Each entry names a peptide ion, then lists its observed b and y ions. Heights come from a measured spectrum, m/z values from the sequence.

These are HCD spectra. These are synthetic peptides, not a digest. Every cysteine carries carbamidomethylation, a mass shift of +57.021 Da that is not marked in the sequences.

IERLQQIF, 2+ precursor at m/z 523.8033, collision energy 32
[166.086, 290] y1+
[243.134, 50] b2+
[279.170, 80] y2+
[320.692, 110] b5++
[384.722, 190] b6++
[399.235, 70] b3+
[512.319, 60] b4+
[640.378, 420] b5+
[768.436, 1000] b6+
[804.473, 40] y6+
[881.520, 160] b7+
[933.515, 50] y7+

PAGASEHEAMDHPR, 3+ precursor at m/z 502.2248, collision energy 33
[169.097, 220] b2+
[175.119, 230] y1+
[226.119, 90] b3+
[272.172, 260] y2+
[297.156, 40] b4+
[325.648, 230] b7++
[390.170, 250] b8++
[409.231, 730] y3+
[425.688, 80] b9++
[496.722, 260] y8++
[513.230, 90] b6+
[524.258, 90] y4+
[604.759, 150] y10++
[640.278, 80] y11++
[650.289, 30] b7+
[655.298, 230] y5+
[668.789, 680] y12++
[704.307, 1000] y13++
[726.335, 490] y6+
[855.378, 500] y7+
[992.437, 180] y8+

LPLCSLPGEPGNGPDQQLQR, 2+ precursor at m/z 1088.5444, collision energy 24
[175.119, 67] y1+
[211.144, 67] b2+
[303.178, 33] y2+
[484.259, 100] b4+
[571.291, 233] b5+
[672.379, 167] y5+
[684.375, 700] b6+
[746.861, 200] y14++
[803.403, 67] y15++
[926.934, 33] y17++
[941.480, 133] y8+
[967.492, 533] b9+
[1032.002, 100] y19++
[1209.597, 833] y11+
[1235.609, 33] b12+
[1395.661, 67] y13+
[1492.714, 1000] y14+
[1504.710, 33] b15+
[1605.798, 33] y15+
[1692.830, 67] y16+

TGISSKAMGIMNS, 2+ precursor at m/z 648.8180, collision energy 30
[106.050, 49] y1+
[159.076, 198] b2+
[220.093, 827] y2+
[272.160, 284] b3+
[351.133, 370] y3+
[359.193, 123] b4+
[417.213, 37] b9++
[446.225, 37] b5+
[473.755, 111] b10++
[521.239, 37] y5+
[574.320, 99] b6+
[645.357, 210] b7+
[652.279, 49] y6+
[776.397, 321] b8+
[833.419, 457] b9+
[851.411, 49] y8+
[938.443, 161] y9+
[946.503, 1000] b10+
[1025.475, 556] y10+
[1077.543, 481] b11+
[1138.559, 37] y11+

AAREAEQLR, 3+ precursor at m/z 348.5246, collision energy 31
[143.081, 100] b2+
[175.119, 1000] y1+
[288.203, 440] y2+
[299.183, 90] b3+
[416.262, 520] y3+
[428.225, 220] b4+
[451.246, 180] y7++
[486.765, 410] y8++
[499.262, 290] b5+
[545.304, 120] y4+
[616.341, 90] y5+
[628.305, 120] b6+
[745.384, 30] y6+

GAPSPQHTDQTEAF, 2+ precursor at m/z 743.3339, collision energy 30
[129.066, 90] b2+
[166.086, 1000] y1+
[226.119, 180] b3+
[237.123, 880] y2+
[313.151, 180] b4+
[366.166, 50] y3+
[410.203, 130] b5+
[446.201, 240] b9++
[467.214, 90] y4+
[510.231, 100] b10++
[538.736, 80] y9++
[560.755, 240] b11++
[587.262, 110] y10++
[625.276, 380] b12++
[660.794, 150] b13++
[675.321, 80] b7+
[679.305, 470] y12++
[776.369, 110] b8+
[891.396, 350] b9+
[948.406, 160] y8+
[1019.454, 350] b10+
[1120.502, 230] b11+
[1173.517, 290] y10+
[1249.544, 430] b12+
[1260.549, 80] y11+
[1320.582, 180] b13+
[1357.602, 50] y12+